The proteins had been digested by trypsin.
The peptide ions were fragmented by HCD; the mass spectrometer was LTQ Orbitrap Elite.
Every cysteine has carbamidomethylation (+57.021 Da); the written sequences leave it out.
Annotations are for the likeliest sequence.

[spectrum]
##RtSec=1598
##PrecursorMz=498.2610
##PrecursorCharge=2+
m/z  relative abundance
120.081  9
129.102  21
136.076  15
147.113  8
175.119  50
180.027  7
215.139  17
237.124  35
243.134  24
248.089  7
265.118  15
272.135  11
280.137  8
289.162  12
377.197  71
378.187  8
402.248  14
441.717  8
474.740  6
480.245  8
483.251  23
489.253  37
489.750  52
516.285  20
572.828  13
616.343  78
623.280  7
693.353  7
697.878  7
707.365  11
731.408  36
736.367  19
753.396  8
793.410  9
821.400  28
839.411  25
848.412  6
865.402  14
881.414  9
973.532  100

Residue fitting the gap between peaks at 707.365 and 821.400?
The separation is 114.035, consistent with asparagine (N) at residue mass 114.043.

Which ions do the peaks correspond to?
175.119 (y1 +R) | 289.162 (y2 +N) | 402.248 (y3 +L) | 731.408 (y6 +SEI) | 265.118 (b2 +TY) | 707.365 (b6) | 821.400 (b7 +N) | 272.135 (y2-NH3) | 237.124 (a2) | 793.410 (a7) | 489.253 (prec-H2O++) | 489.750 (prec-NH3++) | 136.076 (immonium Y)

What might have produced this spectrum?
TYSEILNR, probability 90%